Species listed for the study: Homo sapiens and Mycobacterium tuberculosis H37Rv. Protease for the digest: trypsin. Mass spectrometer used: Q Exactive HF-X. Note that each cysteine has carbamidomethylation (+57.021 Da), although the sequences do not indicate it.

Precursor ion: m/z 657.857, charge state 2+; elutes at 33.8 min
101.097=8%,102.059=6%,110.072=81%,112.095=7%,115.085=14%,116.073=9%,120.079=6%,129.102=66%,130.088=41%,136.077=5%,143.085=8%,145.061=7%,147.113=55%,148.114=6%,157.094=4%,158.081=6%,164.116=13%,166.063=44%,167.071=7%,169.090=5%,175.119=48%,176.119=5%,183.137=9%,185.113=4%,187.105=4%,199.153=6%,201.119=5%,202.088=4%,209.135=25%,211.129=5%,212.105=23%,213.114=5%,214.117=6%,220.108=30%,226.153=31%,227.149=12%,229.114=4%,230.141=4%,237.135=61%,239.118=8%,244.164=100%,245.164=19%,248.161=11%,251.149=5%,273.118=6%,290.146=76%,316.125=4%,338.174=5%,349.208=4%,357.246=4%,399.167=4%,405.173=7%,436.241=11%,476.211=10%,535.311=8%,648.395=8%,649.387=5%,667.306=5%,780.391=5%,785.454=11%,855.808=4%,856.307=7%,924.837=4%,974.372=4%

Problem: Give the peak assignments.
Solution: {"110.07": "imm(H)", "129.10": "y1-H2O", "130.09": "y1-NH3", "145.06": "b2", "147.11": "y1", "248.16": "y2", "273.12": "int. GNT", "316.13": "b4", "349.21": "y3", "399.17": "b5-H2O", "436.24": "y4", "535.31": "y5", "648.40": "y6", "780.39": "b8", "785.45": "y7"}

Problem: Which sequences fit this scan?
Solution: SGGNTLHLVSTTK
Estimated probability: 99%
Alternatives: none